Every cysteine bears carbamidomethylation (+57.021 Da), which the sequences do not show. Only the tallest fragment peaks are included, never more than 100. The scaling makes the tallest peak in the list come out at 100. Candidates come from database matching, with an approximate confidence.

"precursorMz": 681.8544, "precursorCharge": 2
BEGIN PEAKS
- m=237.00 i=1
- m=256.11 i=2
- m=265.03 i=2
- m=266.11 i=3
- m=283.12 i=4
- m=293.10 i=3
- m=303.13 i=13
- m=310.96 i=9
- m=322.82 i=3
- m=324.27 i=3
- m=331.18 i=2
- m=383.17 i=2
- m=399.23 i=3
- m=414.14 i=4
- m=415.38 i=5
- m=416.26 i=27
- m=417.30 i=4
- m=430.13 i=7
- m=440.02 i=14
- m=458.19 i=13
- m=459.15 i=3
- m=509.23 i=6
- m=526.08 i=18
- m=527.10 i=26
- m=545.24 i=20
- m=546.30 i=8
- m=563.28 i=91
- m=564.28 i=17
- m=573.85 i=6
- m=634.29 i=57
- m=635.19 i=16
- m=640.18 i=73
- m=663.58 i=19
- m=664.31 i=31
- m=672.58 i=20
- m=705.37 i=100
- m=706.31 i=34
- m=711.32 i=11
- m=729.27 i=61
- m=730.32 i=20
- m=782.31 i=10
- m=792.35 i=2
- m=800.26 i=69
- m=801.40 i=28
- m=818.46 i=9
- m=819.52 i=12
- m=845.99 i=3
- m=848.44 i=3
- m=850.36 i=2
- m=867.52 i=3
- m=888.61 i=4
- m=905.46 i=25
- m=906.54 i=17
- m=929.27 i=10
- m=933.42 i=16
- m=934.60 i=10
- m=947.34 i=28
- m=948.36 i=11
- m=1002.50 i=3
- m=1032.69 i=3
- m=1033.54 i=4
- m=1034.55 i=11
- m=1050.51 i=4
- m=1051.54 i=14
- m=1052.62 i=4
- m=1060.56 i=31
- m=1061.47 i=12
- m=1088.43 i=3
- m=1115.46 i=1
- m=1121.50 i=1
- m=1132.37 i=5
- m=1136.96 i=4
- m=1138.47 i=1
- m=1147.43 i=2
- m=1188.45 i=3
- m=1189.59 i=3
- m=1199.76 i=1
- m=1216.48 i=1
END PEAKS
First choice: (+26.02)-AGSSESIAAFIQR 90%
Calculated mass: 1361.6939 Da; Explained intensity: 75%; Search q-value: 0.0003; From protein: Large proline-rich protein BAG6 (BAG6, P46379); Neutral mass: 1361.694 Da; Stretches of unproven order: A1-S3
What each peak is: y2 = 303.13; b4-H2O = 310.96; y3-NH3 = 399.23; y3 = 416.26; y3 M+1 = 417.30; a5 = 430.13; b5-H2O = 440.02; b5 = 458.19; b5 M+1 = 459.15; b6-H2O = 527.10; b6 or y4-H2O = 545.24; y4 = 563.28; y4 M+1 = 564.28; y5 = 634.29; y5 M+1 = 635.19; b7-H2O = 640.18; y6 = 705.37; y6 M+1 = 706.31; b8-H2O = 711.32; b8 = 729.27; b8 M+1 = 730.32; b9-H2O = 782.31; b9 = 800.26; y7 = 818.46; y8 = 905.46; y8 M+1 = 906.54; b10 = 947.34; b10 M+1 = 948.36; y9 = 1034.55; b11 = 1060.56; b11 M+1 = 1061.47; y10 = 1121.50; b12 = 1188.45

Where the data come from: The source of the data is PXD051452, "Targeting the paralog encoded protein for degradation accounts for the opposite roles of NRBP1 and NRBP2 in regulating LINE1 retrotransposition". Organism: Homo sapiens. The sample: strain: MCF-7; material: cells; extract: immunoprecipitate, in-gel trypsin digest. The peptides result from digestion with trypsin. Fragments were measured at unit resolution, so match them within 0.5 m/z.